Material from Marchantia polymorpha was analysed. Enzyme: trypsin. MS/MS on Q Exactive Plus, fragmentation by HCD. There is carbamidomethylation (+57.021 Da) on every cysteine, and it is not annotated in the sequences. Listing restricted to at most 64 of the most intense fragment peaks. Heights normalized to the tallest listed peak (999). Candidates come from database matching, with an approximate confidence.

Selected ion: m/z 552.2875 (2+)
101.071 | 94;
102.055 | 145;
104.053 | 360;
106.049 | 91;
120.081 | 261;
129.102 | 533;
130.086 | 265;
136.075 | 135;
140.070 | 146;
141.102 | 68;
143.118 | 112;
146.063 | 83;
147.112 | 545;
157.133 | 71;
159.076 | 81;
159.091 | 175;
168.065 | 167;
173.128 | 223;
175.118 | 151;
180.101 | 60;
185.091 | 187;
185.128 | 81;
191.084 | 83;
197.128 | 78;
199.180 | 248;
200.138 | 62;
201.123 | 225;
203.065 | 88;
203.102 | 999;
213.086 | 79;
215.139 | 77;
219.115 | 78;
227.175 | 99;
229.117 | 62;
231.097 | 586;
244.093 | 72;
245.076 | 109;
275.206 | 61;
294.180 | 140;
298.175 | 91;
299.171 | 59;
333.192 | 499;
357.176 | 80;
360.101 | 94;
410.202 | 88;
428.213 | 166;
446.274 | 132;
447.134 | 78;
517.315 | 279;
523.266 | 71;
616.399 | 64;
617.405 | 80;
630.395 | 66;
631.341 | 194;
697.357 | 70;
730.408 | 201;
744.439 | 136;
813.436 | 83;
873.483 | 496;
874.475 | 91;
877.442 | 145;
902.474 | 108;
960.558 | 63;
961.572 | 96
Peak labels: 203.102 (a2) | 231.097 (b2) | 147.112 (y1) | 129.102 (y1-H2O) | 333.192 (y2) | 873.483 (y7) | 517.315 (y4) | 130.086 (y1-NH3) | 159.091 (Imm-W) | 428.213 (internal-ENIA) | 102.055 (Imm-E) | 744.439 (y6) | 446.274 (y3) | 357.176 (internal-ENI) | 213.086 (b2-H2O) | 630.395 (y5) | 299.171 (internal-NIA)
Sequences that fit:
1. TEENIAIWK	0.90
Formula: C50H78N12O16; Precursor error: -4.9 ppm